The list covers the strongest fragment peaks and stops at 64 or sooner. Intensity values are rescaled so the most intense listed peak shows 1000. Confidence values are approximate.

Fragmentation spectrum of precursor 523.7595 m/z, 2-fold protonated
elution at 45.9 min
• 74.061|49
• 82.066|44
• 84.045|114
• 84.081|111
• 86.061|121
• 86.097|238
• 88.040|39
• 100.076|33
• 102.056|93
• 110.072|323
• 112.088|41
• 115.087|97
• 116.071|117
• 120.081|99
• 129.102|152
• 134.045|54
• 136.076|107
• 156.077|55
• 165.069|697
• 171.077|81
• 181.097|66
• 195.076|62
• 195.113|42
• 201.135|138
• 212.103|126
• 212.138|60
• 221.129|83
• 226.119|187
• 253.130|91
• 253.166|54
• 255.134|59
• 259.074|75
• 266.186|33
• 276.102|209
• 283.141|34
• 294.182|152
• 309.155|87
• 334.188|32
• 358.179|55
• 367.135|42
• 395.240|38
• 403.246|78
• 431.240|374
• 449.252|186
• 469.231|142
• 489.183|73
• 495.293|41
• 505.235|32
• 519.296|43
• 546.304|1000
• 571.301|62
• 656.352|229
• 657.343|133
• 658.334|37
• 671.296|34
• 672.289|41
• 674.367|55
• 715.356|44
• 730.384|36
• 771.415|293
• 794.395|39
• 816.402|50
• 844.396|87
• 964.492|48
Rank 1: M[Oxidation]QPQPPVHP
Assignment confidence: 0.99
Runners-up: -
Mods: oxidation on M1 | Elemental formula: C46H71N13O13S | Calculated monoisotopic mass: 1045.5015 Da | Precursor mass error: +2.8 ppm | Share of listed intensity explained: 49% | Cleavages seen: 6 of 8 | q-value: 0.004 | Taxon: Homo sapiens | Order not fixed by the main ion series: M1-Q2, P6-V7
Labelled peaks:
• 74.061|49 (none)
• 82.066|44 (none)
• 84.045|114 (immonium Q-NH3)
• 84.081|111 (none)
• 86.061|121 (none)
• 86.097|238 (none)
• 88.040|39 (none)
• 100.076|33 (none)
• 102.056|93 (none)
• 110.072|323 (immonium H)
• 112.088|41 (none)
• 115.087|97 (none)
• 116.071|117 (y1)
• 120.081|99 (none)
• 129.102|152 (none)
• 134.045|54 (none)
• 136.076|107 (none)
• 156.077|55 (none)
• 165.069|697 (none)
• 171.077|81 (none)
• 181.097|66 (none)
• 195.076|62 (none)
• 195.113|42 (none)
• 201.135|138 (none)
• 212.103|126 (b2-CH4SO)
• 212.138|60 (none)
• 221.129|83 (none)
• 226.119|187 (none)
• 253.130|91 (y2)
• 253.166|54 (none)
• 255.134|59 (none)
• 259.074|75 (b2-NH3)
• 266.186|33 (none)
• 276.102|209 (b2)
• 283.141|34 (none)
• 294.182|152 (int(PPV))
• 309.155|87 (b3-CH4SO)
• 334.188|32 (y3-H2O)
• 358.179|55 (none)
• 367.135|42 (none)
• 395.240|38 (none)
• 403.246|78 (none)
• 431.240|374 (y4-H2O)
• 449.252|186 (y4)
• 469.231|142 (none)
• 489.183|73 (none)
• 495.293|41 (none)
• 505.235|32 (none)
• 519.296|43 (int(PQPPV))
• 546.304|1000 (y5)
• 571.301|62 (none)
• 656.352|229 (int(PQPPVH))
• 657.343|133 (y6-NH3)
• 658.334|37 (none)
• 671.296|34 (none)
• 672.289|41 (none)
• 674.367|55 (y6)
• 715.356|44 (none)
• 730.384|36 (none)
• 771.415|293 (y7)
• 794.395|39 (b7)
• 816.402|50 (none)
• 844.396|87 (none)
• 964.492|48 (none)

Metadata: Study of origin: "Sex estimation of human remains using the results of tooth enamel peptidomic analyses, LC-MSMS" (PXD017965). This sample is of Homo sapiens origin. Sample conditions: material: tooth enamel (archaeological remains). These are peptides measured without any protease digest. Acquired on Q Exactive.